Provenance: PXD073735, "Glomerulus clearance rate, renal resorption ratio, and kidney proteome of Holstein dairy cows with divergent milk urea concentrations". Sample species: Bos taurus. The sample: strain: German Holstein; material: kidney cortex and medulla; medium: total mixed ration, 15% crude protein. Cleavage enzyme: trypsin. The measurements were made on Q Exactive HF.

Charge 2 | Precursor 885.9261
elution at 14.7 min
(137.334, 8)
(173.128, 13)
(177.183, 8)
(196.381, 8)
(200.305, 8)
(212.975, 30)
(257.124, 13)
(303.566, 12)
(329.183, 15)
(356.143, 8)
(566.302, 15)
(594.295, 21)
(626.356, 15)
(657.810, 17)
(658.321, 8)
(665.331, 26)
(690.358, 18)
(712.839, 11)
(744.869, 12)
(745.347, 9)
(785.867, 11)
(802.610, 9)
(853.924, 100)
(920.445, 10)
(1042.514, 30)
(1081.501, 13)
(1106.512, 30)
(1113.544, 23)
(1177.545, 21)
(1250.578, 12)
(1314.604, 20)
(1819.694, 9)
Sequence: TVQQHAGETEPVATM(+15.99)R, 90%
Mods: oxidation on M15 | Theoretical neutral mass: 1769.8366 Da | Intensity explained: 75% | Bond coverage: 7 of 15 | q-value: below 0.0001 | Organism: Bos taurus | Residues the ladder does not order: T1-V2, G7-E8, T9-E10, P11-R16
Marked peaks:
(137.334, 8) [unknown]
(173.128, 13) [a2]
(177.183, 8) [unknown]
(196.381, 8) [unknown]
(200.305, 8) [unknown]
(212.975, 30) [unknown]
(257.124, 13) [internal QQ]
(303.566, 12) [unknown]
(329.183, 15) [b3]
(356.143, 8) [unknown]
(566.302, 15) [a5]
(594.295, 21) [b5]
(626.356, 15) [y6-CH4SO]
(657.810, 17) [y12++]
(658.321, 8) [unknown]
(665.331, 26) [b6]
(690.358, 18) [y6]
(712.839, 11) [y13-H2O++]
(744.869, 12) [unknown]
(745.347, 9) [unknown]
(785.867, 11) [y14++]
(802.610, 9) [unknown]
(853.924, 100) [precursor-CH4SO++]
(920.445, 10) [y8]
(1042.514, 30) [y10-CH4SO]
(1081.501, 13) [b10]
(1106.512, 30) [y10]
(1113.544, 23) [y11-CH4SO]
(1177.545, 21) [y11]
(1250.578, 12) [unknown]
(1314.604, 20) [y12]
(1819.694, 9) [unknown]